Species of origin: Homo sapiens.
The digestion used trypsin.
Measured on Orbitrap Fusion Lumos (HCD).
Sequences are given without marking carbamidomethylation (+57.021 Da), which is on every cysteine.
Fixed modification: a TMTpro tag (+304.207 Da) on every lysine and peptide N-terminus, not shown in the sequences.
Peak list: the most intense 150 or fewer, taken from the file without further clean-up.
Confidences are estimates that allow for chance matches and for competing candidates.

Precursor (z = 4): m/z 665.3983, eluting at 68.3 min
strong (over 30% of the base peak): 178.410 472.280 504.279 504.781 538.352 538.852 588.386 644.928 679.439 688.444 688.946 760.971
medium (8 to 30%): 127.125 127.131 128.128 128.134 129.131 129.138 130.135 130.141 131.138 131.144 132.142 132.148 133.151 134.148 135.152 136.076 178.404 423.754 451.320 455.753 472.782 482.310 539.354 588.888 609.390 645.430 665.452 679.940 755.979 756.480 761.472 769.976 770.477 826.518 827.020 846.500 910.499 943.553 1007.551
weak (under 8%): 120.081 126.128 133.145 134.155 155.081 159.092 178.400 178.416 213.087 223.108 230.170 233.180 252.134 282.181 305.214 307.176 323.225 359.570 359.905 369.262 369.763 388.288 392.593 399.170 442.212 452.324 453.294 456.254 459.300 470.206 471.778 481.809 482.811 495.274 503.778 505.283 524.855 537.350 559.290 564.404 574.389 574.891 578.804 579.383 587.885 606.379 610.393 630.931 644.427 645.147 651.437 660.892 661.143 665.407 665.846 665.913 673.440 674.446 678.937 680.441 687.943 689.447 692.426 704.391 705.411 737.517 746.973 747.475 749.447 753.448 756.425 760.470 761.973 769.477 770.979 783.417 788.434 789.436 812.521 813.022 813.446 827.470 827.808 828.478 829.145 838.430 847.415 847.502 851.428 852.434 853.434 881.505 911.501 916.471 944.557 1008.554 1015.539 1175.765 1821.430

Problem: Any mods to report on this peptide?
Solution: Yep: oxidation on M13.

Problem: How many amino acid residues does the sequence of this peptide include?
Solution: 16 amino acid residues.

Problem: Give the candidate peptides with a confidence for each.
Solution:
1. KPELVISYLPPGM[+15.9949]ASK: almost certain, 99%

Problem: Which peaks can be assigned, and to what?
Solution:
reporter ion 126.128
reporter ion 127.125
reporter ion 127.131
reporter ion 128.128
reporter ion 128.134
reporter ion 129.131
reporter ion 129.138
reporter ion 130.135
reporter ion 130.141
reporter ion 131.138
reporter ion 131.144
reporter ion 132.142
reporter ion 132.148
reporter ion 133.145
reporter ion 133.151
reporter ion 134.148
reporter ion 134.155
reporter ion 135.152
imm Y 136.076
int(PG) 155.081
int(PPG) 252.134
cleaved tag 305.214
b1++ 369.262
b1++ isotope 369.763
int(PPGM[+15.9949]) 399.170
y6-CH4SO++ 423.754
y1 451.320
y1 isotope 452.324
y6++ 455.753
y6++ isotope 456.254
int(PPGM[+15.9949]A) 470.206
y7-CH4SO++ 472.280
y7-CH4SO++ isotope 472.782
b3++ 482.310
b3++ isotope 482.811
y7-H2O++ 495.274
y7++ 504.279
y7++ isotope 504.781
y7++ 2nd isotope 505.283
y2 538.352
b4++ 538.852
b4++ isotope 539.354
b5-H2O++ 579.383
b5++ 588.386
b5++ isotope 588.888
y3 609.390
y3 isotope 610.393
b6++ 644.928
b6++ isotope 645.430
prec-H2O++++ 660.892
prec-NH3++++ 661.143
b7-H2O++ 679.439
b7-H2O++ isotope 679.940
b7-H2O++ 2nd isotope 680.441
b7++ 688.444
b7++ isotope 688.946
b7++ 2nd isotope 689.447
y4-CH4SO 692.426
b1 737.517
y5-CH4SO 749.447
y4 756.425
b8-H2O++ 760.971
b8-H2O++ isotope 761.472
b8-H2O++ 2nd isotope 761.973
b8++ 769.976
b8++ isotope 770.477
b8++ 2nd isotope 770.979
y5 813.446
b9++ 826.518
b9++ isotope 827.020
y6-CH4SO 846.500
y6-CH4SO isotope 847.502
y6 910.499
y6 isotope 911.501
y7-CH4SO 943.553
y7-CH4SO isotope 944.557
y7 1007.551
y7 isotope 1008.554
b5 1175.765

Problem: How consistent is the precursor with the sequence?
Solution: Against the calculated m/z of 665.3985, the error is -0.3 ppm.

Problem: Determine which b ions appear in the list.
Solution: b1, b3, b4, b5, b6, b7, b8 and b9.

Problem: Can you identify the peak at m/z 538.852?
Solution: The annotation at m/z 538.852 is b4++, which stands for the first 4 residues (KPEL), charge 2+.

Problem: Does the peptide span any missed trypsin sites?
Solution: No, none.